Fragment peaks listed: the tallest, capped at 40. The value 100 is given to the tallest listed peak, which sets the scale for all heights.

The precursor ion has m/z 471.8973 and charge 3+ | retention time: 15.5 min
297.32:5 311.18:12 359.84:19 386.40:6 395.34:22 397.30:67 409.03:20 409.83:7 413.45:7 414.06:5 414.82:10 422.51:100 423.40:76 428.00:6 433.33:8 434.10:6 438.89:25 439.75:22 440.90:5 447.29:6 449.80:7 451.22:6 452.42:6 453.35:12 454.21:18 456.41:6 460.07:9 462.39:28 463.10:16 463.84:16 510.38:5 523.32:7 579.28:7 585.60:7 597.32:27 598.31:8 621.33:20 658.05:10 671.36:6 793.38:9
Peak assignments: b2+ = 311.18, y3+ = 397.30, b7++ or y7++ = 409.03, y4+ = 510.38, b11-H3PO4++ = 585.60, b5+ or y5+ = 597.32
Sequence: T(ph)ESKAYGSIIHK, leaning; else TES(ph)KAYGSIIHK, doubtful
These differ only in where the modification sits.
Protein: Zinc finger and BTB domain-containing protein 17 (Zbtb17, Q60821); Taxon: Mus musculus; Precursor neutral mass: 1412.670 Da

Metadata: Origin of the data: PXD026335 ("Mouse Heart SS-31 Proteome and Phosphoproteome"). The sample under study is from Mus musculus. Hearts ground in liquid nitrogen, lysed in 8 M urea, reduced, alkylated and trypsin-digested, then desalted on tC18. Phosphopeptides enriched by Fe-IMAC; nanoLC C18 90 min gradient on an Orbitrap Velos, top-20 CID data-dependent acquisition. For digestion, trypsin was used. Fragmentation was done with CID. Low-resolution MS/MS; allow 0.5 m/z on fragment masses.